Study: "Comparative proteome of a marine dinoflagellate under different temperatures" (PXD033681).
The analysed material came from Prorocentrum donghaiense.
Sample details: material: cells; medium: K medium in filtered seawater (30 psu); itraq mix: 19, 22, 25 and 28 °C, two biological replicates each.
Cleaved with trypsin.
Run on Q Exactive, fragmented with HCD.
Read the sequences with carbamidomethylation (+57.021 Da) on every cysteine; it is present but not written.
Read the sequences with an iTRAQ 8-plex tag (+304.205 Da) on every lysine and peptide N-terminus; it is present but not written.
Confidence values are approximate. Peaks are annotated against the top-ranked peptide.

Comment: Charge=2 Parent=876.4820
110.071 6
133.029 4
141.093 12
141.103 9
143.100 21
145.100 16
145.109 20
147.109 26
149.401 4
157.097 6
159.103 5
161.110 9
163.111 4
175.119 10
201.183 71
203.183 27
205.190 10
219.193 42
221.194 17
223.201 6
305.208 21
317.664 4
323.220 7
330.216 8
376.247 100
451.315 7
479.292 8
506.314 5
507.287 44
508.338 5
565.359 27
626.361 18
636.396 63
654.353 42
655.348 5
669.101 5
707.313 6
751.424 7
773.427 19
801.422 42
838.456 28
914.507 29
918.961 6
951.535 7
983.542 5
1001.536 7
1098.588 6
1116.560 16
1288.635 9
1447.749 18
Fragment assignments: 451.315 (y(1) +K), 508.338 (y(2) +G), 565.359 (y(3) +G), 636.396 (y(4) +A), 751.424 (y(5) +N[Deamidated]), 838.456 (y(6) +S), 951.535 (y(7) +I), 1098.588 (y(8) +F), 376.247 (b(1) +A), 507.287 (b(2) +M), 654.353 (b(3) +F), 801.422 (b(4) +F), 914.507 (b(5) +I), 1001.536 (b(6) +S), 1116.560 (b(7) +N[Deamidated]), 479.292 (a(2)), 626.361 (a(3)), 773.427 (a(4))
Ranked matches:
1. AMFFISN[Deamidated]AGGK 99%
Elemental formula: C66[13C]14H126N18[15N]2O21S; Mass error: -2.5 ppm; Intensity explained: 53%; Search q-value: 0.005